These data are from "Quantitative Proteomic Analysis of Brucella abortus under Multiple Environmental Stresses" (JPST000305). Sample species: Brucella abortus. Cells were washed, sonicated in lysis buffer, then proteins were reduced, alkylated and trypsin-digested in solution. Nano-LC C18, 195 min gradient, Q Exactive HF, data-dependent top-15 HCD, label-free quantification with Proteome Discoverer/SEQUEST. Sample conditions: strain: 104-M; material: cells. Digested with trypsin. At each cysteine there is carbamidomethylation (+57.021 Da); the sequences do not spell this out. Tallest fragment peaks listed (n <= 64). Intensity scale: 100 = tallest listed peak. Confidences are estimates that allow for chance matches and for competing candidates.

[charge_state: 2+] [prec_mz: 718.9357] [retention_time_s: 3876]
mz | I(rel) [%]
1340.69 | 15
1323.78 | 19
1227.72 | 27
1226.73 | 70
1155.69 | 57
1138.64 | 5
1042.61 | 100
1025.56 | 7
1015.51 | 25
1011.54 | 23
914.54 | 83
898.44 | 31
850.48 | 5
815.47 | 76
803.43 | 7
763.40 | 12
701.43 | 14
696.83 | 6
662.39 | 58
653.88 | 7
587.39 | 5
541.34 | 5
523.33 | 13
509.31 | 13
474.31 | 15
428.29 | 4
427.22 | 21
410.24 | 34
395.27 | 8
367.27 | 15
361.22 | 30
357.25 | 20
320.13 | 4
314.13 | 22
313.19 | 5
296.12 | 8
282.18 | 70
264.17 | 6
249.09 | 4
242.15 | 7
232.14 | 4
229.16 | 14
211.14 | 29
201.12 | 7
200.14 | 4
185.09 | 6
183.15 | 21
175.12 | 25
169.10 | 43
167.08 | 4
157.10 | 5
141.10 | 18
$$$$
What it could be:
1) IPALQVNNLLSVR (prob. 99%)
Modified residues: none
Calculated monoisotopic mass: 1435.8511 Da
Intensity explained: 76%
Bonds covered: 11 of 12
Protein's organism: Brucella abortus
Observed mass: 1435.857 Da
Peak annotations: 141.10: int(PA-CO) | 169.10: int(PA) | 175.12: y1 | 183.15: a2 | 201.12: int(LS) | 211.14: b2 | 242.15: int(LQ) | 264.17: b3-H2O | 282.18: b3 | 313.19: int(ALQ) | 361.22: y3 | 367.27: a4 | 395.27: b4 | 410.24: int(PALQ) | 474.31: y4 | 509.31: int(PALQV) | 523.33: b5 | 587.39: y5 | 653.88: y12-NH3++ | 662.39: y12++ | 701.43: y6 | 815.47: y7 | 850.48: b8 | 914.54: y8 | 1025.56: y9-NH3 | 1042.61: y9 | 1155.69: y10 | 1226.73: y11 | 1323.78: y12